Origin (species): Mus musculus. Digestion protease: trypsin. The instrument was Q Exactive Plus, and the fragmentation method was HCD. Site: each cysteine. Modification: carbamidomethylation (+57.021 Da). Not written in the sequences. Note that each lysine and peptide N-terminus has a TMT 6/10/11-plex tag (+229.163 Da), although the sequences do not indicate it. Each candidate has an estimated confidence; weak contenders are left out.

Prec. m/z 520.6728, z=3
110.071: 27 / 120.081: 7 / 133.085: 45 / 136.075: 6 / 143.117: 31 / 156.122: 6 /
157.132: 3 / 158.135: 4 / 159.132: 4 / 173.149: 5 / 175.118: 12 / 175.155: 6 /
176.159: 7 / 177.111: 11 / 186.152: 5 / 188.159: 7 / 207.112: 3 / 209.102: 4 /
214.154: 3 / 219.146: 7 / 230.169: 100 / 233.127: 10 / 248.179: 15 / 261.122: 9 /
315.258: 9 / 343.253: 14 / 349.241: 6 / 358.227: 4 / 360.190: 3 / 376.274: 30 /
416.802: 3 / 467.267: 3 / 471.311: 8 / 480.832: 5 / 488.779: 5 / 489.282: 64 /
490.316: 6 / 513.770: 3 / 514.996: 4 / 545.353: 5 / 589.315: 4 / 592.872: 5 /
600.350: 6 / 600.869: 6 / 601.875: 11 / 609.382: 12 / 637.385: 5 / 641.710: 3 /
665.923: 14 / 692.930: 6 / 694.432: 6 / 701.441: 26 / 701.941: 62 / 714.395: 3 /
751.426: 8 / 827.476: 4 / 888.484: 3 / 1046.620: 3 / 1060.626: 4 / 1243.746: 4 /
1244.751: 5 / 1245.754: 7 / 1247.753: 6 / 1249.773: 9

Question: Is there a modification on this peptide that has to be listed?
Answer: No.

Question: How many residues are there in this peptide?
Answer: 7 residues.

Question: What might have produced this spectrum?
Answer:
#1 LQENLKK	probable
#2 IQENLKK	outside chance
Leucine and isoleucine cannot be told apart here.

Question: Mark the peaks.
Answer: 376.274 [y1], 480.832 [y4 2+], 545.353 [y5 2+], 609.382 [y6 2+], 343.253 [b1], 471.311 [b2], 600.350 [b3], 714.395 [b4], 827.476 [b5], 592.872 [b6 2+], 600.869 [y6-NH3 2+], 315.258 [a1], 514.996 [precursor-NH3 3+], 230.169 [intact tag]

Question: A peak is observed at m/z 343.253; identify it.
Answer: m/z 343.253 corresponds to b1, i.e. the first residue (L), charge 1+.

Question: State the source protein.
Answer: (E3-independent) E2 ubiquitin-conjugating enzyme UBE2O (Ube2o, Q6ZPJ3), residues 857 to 863 (shared; other genes: 1).

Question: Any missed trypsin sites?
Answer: 1, namely after K6.

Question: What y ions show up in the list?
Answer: y1, y4, y5 and y6.